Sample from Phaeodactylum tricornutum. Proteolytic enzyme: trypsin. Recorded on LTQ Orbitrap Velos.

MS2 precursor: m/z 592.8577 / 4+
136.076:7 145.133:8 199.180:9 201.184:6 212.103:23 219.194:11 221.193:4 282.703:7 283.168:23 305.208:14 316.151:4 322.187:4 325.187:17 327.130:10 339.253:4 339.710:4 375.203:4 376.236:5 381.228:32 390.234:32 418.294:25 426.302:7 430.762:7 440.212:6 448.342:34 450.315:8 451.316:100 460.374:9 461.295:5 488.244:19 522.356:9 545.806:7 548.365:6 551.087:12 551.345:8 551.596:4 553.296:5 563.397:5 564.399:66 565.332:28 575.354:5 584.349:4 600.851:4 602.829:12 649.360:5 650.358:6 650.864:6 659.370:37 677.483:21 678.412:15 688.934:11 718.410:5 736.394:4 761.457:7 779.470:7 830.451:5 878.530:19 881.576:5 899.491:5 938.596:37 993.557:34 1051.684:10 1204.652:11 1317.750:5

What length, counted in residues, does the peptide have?
Residue count: 16.

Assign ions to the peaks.
451.316 is y1, 564.399 is y2, 282.703 is y2++, 677.483 is y3, 339.253 is y3++, 881.576 is y5, 938.596 is y6, 1051.684 is y7, 418.294 is b1, 565.332 is b2, 678.412 is b3, 779.470 is b4, 878.530 is b5, 993.557 is b6, 1204.652 is b8, 1317.750 is b9, 461.295 is y6-NH3++, 761.457 is b4-H2O, 212.103 is PN internal, 316.151 is TVD internal, 325.187 is PNL internal, 327.130 is DPN internal, 375.203 is IGGF internal, 440.212 is DPNL internal

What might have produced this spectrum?
(itraq8)-LM(ox)ITVDPNLIGGFLIK(itraq8), very high, 99%

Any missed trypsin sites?
None were missed.

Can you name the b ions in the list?
b1, b2, b3, b4, b5, b6, b8 and b9.